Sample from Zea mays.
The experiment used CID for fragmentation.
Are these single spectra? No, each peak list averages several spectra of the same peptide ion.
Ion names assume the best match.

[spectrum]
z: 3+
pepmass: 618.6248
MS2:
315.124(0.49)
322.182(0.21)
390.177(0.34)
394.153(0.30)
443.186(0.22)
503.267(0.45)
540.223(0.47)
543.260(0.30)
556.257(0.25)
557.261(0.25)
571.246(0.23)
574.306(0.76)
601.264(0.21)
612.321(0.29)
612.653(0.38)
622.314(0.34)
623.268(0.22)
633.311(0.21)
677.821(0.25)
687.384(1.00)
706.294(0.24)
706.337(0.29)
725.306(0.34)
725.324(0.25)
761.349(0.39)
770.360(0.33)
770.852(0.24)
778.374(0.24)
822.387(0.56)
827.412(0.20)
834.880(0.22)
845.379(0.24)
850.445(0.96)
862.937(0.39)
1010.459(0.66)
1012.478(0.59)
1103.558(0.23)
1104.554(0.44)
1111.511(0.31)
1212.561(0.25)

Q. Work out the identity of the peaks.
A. 390.177 y(3), 503.267 y(4), 574.306 y(5), 687.384 y(6), 850.445 y(7), 1010.459 y(8), 1111.511 y(9), 556.257 y(9)^2+, 1212.561 y(10), 677.821 y(12)^2+, 706.337 y(13)^2+, 770.360 y(14)^2+, 834.880 y(15)^2+, 315.124 b(3), 443.186 b(4), 571.246 b(6), 633.311 y(11)-H2O^2+, 761.349 y(14)-H2O^2+, 725.324 b(8)-H2O, 322.182 internal ALH, 770.852 y(14)^2+ isotope

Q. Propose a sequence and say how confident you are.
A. NAEQGAATTC[+57.0215]YLALHPH
Reliability: 99%
Alternatives: none

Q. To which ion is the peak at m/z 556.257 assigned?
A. m/z 556.257: y(9)^2+, the last 9 residues (TCYLALHPH), charge 2+.

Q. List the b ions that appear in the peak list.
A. b3, b4 and b6.

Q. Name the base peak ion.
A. mz=687.384; ion=y(6); description=the last 6 residues (LALHPH), charge 1+